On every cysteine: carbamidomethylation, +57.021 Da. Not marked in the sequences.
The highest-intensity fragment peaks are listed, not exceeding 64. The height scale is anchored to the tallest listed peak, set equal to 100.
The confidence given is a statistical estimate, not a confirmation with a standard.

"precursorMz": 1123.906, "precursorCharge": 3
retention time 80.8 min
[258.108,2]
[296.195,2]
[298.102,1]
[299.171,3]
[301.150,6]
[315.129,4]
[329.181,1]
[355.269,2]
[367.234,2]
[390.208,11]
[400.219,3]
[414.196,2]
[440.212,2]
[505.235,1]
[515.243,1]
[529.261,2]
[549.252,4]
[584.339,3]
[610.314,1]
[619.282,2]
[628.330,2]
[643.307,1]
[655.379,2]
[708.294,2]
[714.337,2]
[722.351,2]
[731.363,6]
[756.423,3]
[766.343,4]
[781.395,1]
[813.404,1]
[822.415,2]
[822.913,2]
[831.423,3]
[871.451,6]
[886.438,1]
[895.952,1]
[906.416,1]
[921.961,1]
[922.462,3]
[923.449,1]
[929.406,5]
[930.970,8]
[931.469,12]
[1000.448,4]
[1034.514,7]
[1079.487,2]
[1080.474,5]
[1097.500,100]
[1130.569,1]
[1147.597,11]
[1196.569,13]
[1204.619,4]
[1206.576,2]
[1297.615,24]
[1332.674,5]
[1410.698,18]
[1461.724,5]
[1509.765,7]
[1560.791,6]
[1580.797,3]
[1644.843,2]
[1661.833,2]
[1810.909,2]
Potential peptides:
* KLINDATDYLGQEVTQAVITVPAYFNDSQR	99%
Modified residues: none
Molecular formula: C149H233N39O50
Monoisotopic mass: 3368.6888 Da
Explained intensity: 92%
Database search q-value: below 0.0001
Residues the ladder does not order: K1-I3, N4-D5, S28-R30
Annotated peaks: 390.208 (y(3) +SQR), 505.235 (y(4) +D), 619.282 (y(5) +N), 766.343 (y(6) +F), 929.406 (y(7) +Y), 1000.448 (y(8) +A), 1097.500 (y(9) +P), 549.252 (y(9)++), 1196.569 (y(10) +V), 1297.615 (y(11) +T), 1410.698 (y(12) +I), 1509.765 (y(13) +V), 1580.797 (y(14) +A), 355.269 (b(3) +KLI), 584.339 (b(5) +ND), 655.379 (b(6) +A), 756.423 (b(7) +T), 871.451 (b(8) +D), 1034.514 (b(9) +Y), 1147.597 (b(10) +L), 1204.619 (b(11) +G), 1332.674 (b(12) +Q), 1461.724 (b(13) +E), 731.363 (b(13)++), 1560.791 (b(14) +V), 1661.833 (b(15) +T), 831.423 (b(15)++), 930.970 (b(17)++ +QA), 1079.487 (y(9)-H2O), 1080.474 (y(9)-NH3), 1130.569 (b(10)-NH3), 722.351 (b(13)-H2O++), 822.415 (b(15)-H2O++), 822.913 (b(15)-NH3++), 886.438 (b(16)-H2O++), 921.961 (b(17)-H2O++), 922.462 (b(17)-NH3++), 258.108 (int QE), 299.171 (int LGQ), 301.150 (int TQA), 315.129 (int GQE), 329.181 (int VTQ), 400.219 (int VTQA), 414.196 (int INDA), 708.294 (int PAYFND), 931.469 (b(17)++ M+1)

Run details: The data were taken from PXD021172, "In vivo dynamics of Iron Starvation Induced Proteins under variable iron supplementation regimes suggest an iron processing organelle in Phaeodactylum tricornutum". This sample is of Phaeodactylum tricornutum origin. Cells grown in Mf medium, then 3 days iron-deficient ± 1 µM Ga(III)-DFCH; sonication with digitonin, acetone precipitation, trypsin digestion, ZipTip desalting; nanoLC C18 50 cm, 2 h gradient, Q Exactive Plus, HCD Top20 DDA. Recorded for this sample: material: cells. The protease here was trypsin. The data come from Q Exactive Plus.